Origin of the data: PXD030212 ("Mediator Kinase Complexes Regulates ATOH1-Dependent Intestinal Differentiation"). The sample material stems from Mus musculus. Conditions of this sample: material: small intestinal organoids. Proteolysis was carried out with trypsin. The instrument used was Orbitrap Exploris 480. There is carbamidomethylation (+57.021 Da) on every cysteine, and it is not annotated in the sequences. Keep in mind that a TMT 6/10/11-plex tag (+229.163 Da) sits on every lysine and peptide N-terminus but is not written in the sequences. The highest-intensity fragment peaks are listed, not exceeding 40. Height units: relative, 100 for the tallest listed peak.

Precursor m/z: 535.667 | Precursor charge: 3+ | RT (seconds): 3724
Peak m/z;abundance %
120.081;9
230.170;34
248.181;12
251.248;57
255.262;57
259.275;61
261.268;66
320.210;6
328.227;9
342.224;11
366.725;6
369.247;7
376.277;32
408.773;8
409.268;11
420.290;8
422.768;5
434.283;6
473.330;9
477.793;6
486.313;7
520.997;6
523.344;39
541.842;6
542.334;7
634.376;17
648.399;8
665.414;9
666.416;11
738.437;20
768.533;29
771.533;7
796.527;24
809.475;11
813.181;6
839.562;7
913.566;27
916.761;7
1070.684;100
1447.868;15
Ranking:
1. RPVTLASQFK (prob. 0.99)
Chemical formula: C68[13C]8H127N17[15N]2O18 | Calculated monoisotopic mass: 1603.9816 Da | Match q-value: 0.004 | Protein: Unconventional myosin-VIIb (Myo7b, Q99MZ6) | Location: 625-634 | Measured neutral mass: 1603.979 Da
Ion assignments: 120.081: immonium F, 230.170: intact tag, 342.224: b4^2, 376.277: y1, 434.283: b6^2, 523.344: y2, 634.376: y3-17, 666.416: b4-17, 738.437: y4, 768.533: a5, 796.527: b5, 809.475: y5